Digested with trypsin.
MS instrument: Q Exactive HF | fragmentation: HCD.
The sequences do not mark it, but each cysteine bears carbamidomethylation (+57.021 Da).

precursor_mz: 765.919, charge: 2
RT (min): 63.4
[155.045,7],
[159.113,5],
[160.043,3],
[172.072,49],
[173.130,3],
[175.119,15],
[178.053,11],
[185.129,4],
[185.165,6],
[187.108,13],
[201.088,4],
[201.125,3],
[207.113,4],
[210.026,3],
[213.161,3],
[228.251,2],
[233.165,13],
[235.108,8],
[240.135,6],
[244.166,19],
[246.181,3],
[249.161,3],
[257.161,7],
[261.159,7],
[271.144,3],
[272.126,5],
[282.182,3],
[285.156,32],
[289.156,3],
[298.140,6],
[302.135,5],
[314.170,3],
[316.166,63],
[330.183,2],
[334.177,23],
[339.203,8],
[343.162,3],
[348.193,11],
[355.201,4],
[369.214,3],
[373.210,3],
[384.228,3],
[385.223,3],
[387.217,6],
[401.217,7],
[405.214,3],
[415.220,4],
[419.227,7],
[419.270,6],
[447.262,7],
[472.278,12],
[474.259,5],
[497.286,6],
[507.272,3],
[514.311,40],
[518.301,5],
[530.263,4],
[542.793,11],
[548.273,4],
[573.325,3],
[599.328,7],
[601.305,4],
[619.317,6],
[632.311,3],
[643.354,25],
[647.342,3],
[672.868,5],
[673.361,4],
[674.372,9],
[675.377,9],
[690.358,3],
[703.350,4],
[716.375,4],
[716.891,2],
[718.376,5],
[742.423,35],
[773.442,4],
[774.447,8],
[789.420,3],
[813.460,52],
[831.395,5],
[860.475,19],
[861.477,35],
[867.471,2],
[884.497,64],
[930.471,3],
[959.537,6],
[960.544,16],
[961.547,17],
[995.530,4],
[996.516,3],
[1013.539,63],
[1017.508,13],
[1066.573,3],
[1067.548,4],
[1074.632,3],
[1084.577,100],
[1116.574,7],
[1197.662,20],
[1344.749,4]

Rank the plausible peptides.
VSFIAEAAVEPNKR - high

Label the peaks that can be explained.
1084.58  y_10
884.50  y_8
316.17  b_3-H2O
1013.54  y_9
813.46  y_7
514.31  y_4
742.42  y_6
643.35  y_5
334.18  b_3
1197.66  y_11
175.12  y_1
187.11  b_2
233.17  internal FI-CO
542.79  y_10++
348.19  internal SFI
235.11  internal SF
261.16  internal FI
447.26  b_4
599.33  y_11++
419.23  internal SFIA
419.27  a_4
497.29  y_4-NH3
159.11  a_2
672.87  y_12++
272.13  internal AEA
718.38  b_7
518.30  b_5
201.09  internal AE
1067.55  y_10-NH3
185.13  internal IA
207.11  internal SF-CO
995.53  y_9-H2O
343.16  internal AEAA
789.42  b_8
314.17  internal IAE
647.34  b_6
996.52  y_9-NH3
1066.57  y_10-H2O
507.27  y_9++
330.18  internal SFI-H2O
867.47  y_8-NH3